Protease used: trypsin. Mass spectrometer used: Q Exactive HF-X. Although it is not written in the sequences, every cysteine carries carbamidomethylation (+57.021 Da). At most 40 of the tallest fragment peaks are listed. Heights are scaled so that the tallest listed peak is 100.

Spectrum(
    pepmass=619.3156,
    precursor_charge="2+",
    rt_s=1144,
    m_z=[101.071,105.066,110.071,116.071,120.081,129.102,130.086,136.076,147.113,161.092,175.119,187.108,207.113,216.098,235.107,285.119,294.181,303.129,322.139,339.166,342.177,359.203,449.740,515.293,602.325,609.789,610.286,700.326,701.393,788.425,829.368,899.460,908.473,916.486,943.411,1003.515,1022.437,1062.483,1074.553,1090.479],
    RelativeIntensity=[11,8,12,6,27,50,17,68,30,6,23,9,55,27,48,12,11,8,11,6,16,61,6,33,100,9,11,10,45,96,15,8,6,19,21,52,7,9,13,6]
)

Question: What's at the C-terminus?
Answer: R (arginine).

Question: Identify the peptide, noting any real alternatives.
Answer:
1. YASQSLQSTPR [98%]

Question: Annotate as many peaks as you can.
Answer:
| m/z | ion |
|---|---|
| 101.071 | imm. Q |
| 136.076 | imm. Y |
| 175.119 | y1 |
| 207.113 | a2 |
| 216.098 | internal SQ |
| 235.107 | b2 |
| 285.119 | internal SQS-H2O |
| 303.129 | internal SQS |
| 322.139 | b3 |
| 449.740 | y8-H2O^2 |
| 701.393 | y6 |
| 788.425 | y7 |
| 899.460 | y8-NH3 |
| 916.486 | y8 |
| 1003.515 | y9 |
| 1074.553 | y10 |

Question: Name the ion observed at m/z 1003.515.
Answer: Peak m/z 1003.515 -> y9: the last 9 residues (SQSLQSTPR), charge 1+.

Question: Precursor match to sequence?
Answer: The expected m/z is 619.3122, making the error +5.5 ppm.

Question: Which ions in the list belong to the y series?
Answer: y1, y6, y7, y8, y9 and y10.

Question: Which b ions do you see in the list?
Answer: b2 and b3.